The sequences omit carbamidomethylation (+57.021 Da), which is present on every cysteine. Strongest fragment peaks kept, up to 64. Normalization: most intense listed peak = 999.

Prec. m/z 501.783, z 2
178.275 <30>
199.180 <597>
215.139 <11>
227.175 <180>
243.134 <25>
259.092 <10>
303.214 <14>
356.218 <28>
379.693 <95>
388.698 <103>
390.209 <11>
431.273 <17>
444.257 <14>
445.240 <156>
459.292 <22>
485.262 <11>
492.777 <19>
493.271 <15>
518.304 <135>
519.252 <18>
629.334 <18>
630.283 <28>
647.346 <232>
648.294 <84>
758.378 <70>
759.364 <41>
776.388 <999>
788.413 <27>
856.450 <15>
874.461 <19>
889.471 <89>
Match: LIEESQRK
ID confidence: 99%
Calculated monoisotopic mass: 1001.5506 Da
Matched intensity: 92%
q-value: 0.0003
Neutral mass: 1001.551 Da
Residues the ladder does not order: none
Peak annotations: {"303.21": "y(2)", "431.27": "y(3)", "518.30": "y(4)", "647.35": "y(5)", "776.39": "y(6)", "388.70": "y(6)^2", "889.47": "y(7)", "445.24": "y(7)^2", "227.18": "b(2)", "356.22": "b(3)", "485.26": "b(4)", "856.45": "b(7)", "629.33": "y(5)-18", "758.38": "y(6)-18", "759.36": "y(6)-17", "379.69": "y(6)-18^2", "199.18": "a(2)", "492.78": "parent-18^2", "493.27": "parent-17^2", "215.14": "internal IE-28", "243.13": "internal IE", "259.09": "internal EE"}

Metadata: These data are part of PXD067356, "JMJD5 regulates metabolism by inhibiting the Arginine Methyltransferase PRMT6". Organisms in this study: Homo sapiens and Mus musculus. Sample details: genotype: JMJD5 catalytically dead mutant. The protease here was trypsin. The measurements used Orbitrap Fusion Lumos as the mass spectrometer and HCD for fragmentation.